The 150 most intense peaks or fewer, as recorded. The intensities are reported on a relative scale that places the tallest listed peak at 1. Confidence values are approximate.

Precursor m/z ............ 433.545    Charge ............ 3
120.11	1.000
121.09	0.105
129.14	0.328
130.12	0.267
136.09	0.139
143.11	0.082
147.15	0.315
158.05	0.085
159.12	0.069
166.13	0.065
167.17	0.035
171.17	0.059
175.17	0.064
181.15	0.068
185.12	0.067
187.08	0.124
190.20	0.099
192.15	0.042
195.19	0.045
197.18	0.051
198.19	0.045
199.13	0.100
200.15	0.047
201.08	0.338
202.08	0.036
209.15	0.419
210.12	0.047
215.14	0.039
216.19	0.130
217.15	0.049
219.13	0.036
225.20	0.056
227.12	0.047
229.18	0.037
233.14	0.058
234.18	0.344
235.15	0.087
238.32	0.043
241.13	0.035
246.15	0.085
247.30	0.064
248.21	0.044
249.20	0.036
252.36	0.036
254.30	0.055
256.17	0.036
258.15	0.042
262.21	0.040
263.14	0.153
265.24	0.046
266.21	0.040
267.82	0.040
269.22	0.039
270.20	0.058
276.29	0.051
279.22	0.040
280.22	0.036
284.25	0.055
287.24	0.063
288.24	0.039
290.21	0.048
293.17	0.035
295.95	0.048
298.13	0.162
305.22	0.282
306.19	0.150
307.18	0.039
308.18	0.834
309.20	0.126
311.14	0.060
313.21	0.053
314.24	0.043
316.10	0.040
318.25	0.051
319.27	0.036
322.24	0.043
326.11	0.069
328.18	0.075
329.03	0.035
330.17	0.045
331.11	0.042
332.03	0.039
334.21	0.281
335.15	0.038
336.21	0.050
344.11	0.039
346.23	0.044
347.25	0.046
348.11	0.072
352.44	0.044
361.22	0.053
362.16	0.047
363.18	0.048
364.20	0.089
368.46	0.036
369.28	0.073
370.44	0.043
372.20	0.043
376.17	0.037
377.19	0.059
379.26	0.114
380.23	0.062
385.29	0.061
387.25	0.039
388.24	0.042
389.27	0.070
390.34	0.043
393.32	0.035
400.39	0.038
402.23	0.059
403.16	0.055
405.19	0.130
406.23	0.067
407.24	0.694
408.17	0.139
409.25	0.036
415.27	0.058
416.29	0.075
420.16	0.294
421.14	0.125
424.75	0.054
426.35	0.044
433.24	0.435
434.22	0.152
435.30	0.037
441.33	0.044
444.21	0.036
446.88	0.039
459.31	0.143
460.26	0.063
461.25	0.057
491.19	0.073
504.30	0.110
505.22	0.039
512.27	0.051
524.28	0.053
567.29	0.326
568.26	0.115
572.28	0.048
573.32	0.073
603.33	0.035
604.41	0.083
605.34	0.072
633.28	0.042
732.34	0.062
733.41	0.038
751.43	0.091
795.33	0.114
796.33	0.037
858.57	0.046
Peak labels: [(120.11, "immonium F"), (129.14, "y1-H2O"), (147.15, "y1"), (209.15, "b2"), (216.19, "y2-H2O"), (234.18, "y2"), (305.22, "y3"), (308.18, "b3"), (379.26, "a4"), (407.24, "b4"), (408.17, "b4 M+1"), (420.16, "y4"), (504.30, "b5"), (505.22, "b5 M+1"), (567.29, "y5"), (568.26, "y5 M+1"), (732.34, "b6"), (733.41, "b6 M+1"), (795.33, "y6"), (796.33, "y6 M+1")]
Top hit: AHVVPC[+125.0477]FDASK
Assignment confidence: high, 99%
Chemical formula: C58H87N15O17S; Calculated monoisotopic mass: 1297.6125 Da; Intensity explained: 39%; Backbone bonds with an ion: 9 of 10; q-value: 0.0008; Protein match: Filamin-A (FLNA, P21333); Species: Homo sapiens; Measured neutral mass: 1297.613 Da

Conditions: Organisms in this study: Homo sapiens and Mus musculus. In situ TCA precipitation, lysis with NEM thiol blocking, acetone re-precipitation, in-gel trypsin digestion; C18 nanoLC 130-min gradient, Orbitrap Fusion Lumos with FAIMS (-40/-55/-70 V), DDA with HCD and ion-trap MS2. Experimental condition: extract: in-gel tryptic digest. Enzyme: trypsin. Acquisition details: instrument Orbitrap Fusion Lumos, fragmentation HCD. Fragments were measured at unit resolution, so match them within 0.5 m/z.